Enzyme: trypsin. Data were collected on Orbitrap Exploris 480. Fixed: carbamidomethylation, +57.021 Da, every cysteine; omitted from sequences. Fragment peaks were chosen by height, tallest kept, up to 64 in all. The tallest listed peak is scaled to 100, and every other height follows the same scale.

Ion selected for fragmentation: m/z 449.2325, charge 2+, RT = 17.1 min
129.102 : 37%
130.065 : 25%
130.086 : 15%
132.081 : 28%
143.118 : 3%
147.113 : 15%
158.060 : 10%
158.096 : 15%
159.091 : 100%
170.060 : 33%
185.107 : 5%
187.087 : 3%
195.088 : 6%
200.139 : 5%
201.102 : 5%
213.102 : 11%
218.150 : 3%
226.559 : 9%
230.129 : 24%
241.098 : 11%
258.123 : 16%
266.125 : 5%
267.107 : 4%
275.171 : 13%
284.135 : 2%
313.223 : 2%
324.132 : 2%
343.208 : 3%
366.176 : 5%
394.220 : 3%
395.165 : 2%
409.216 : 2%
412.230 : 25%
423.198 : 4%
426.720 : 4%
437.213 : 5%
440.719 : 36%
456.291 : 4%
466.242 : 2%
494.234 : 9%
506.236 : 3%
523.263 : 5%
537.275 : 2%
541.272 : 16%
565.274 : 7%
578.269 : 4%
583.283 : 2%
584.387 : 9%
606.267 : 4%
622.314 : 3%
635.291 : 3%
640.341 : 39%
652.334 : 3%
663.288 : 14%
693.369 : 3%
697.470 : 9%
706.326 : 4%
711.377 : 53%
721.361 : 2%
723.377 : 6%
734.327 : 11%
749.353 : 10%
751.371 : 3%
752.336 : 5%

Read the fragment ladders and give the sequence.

The neutral mass of the precursor (m/z 449.2325, 2+) is 896.450 Da.

Take water plus a proton (19.018) as the start and read the y series from the C-terminus:
y1 147.113: +128.095 = K
y2 218.150: +71.037 = A
y3 275.171: +57.021 = G
y4 412.230: +137.059 = H
y5 541.272: +129.042 = E
y6 640.341: +99.069 = V
y7 711.377: +71.036 = A
MH+ exceeds the last y ion by 186.08, corresponding to W

The peptide matched here is WAVEHGAK; its mass is calculated as 896.450 Da.

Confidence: 0.99
Assigned peaks: 159.09: Imm-W, 711.38: y7, 640.34: y6, 129.10: y1-H2O, 440.72: precursor-NH3++, 412.23: y4, 230.13: a2, 258.12: b2, 541.27: y5, 130.09: y1-NH3, 147.11: y1, 275.17: y3, 195.09: int. HG, 523.26: y5-H2O, 200.14: y2-H2O, 366.18: int. VEH, 437.21: int. AVEH, 266.13: int. HGA, 267.11: int. EH, 423.20: int. VEHG, 693.37: y7-H2O, 218.15: y2, 394.22: y4-H2O, 395.17: int. EHGA, 324.13: int. EHG